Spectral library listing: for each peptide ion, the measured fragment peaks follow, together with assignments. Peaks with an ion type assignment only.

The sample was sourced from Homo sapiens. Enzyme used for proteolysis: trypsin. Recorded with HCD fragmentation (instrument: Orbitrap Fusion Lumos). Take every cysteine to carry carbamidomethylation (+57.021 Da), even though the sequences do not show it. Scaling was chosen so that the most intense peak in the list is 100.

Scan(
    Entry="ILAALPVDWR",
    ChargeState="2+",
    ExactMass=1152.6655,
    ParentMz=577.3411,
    peak_list=[(159.09, 44, "imm(W)"), (175.12, 32, "y1"), (199.18, 60, "a2"), (227.18, 42, "b2"), (256.17, 16, "internal LAA"), (298.21, 22, "b3"), (341.26, 13, "a4"), (361.20, 47, "y2"), (369.25, 31, "b4"), (672.35, 85, "y5"), (785.43, 23, "y6"), (856.47, 27, "y7"), (927.51, 100, "y8")]
)
How sure: confident

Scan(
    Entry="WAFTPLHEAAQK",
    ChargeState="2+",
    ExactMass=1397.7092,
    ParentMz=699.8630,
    peak_list=[(129.10, 99, "y1-H2O"), (130.09, 30, "y1-NH3"), (147.11, 57, "y1"), (159.09, 39, "imm(W)"), (230.13, 42, "a2"), (258.12, 50, "b2"), (258.15, 17, "y2-NH3"), (417.25, 66, "y4"), (447.25, 21, "y8++"), (497.77, 20, "y9++"), (546.29, 38, "y5"), (571.31, 19, "y10++"), (619.32, 23, "internal PLHEAA"), (683.34, 43, "y6"), (691.36, 72, "p-NH3++"), (893.49, 100, "y8"), (994.53, 61, "y9"), (1124.55, 24, "b10"), (1141.60, 78, "y10")]
)
How sure: confident